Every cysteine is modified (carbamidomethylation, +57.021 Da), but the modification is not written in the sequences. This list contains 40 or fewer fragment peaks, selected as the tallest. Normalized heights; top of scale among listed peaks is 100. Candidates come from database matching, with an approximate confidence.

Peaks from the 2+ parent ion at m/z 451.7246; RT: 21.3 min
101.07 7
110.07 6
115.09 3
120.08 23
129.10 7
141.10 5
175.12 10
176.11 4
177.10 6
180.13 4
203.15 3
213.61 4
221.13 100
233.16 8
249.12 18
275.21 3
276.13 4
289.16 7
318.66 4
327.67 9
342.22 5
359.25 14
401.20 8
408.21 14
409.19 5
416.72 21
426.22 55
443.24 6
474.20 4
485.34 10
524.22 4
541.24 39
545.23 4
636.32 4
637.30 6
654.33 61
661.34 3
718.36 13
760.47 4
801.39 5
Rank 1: TFLDHNR
Chance of being right: 99%
Mods: none
Calculated monoisotopic mass: 901.4406 Da
Explained intensity: 73%
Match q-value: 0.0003
Protein: Uncharacterized protein (Fjoh_2016, A5FIC0)
Protein's organism: Flavobacterium johnsoniae
Measured neutral mass: 901.435 Da
Order not fixed by the main ion series: none
Annotated peaks:
mz,ion
175.12,y1 +R
289.16,y2 +N
426.22,y3 +H
541.24,y4 +D
654.33,y5 +L
327.67,y5 2+
801.39,y6 +F
401.20,y6 2+
249.12,b2 +TF
408.21,y3-H2O
409.19,y3-NH3
524.22,y4-NH3
636.32,y5-H2O
637.30,y5-NH3
318.66,y5-H2O 2+
221.13,a2
110.07,immonium H
120.08,immonium F

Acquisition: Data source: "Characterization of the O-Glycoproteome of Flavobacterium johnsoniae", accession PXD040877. This sample is of Flavobacterium johnsoniae UW101 origin. The sample: strain: UW101; material: soluble fraction; extract: SDS-PAGE gel bands, trypsin digest. Protein cleavage by trypsin. The experiment used Orbitrap Fusion Lumos as its mass spectrometer.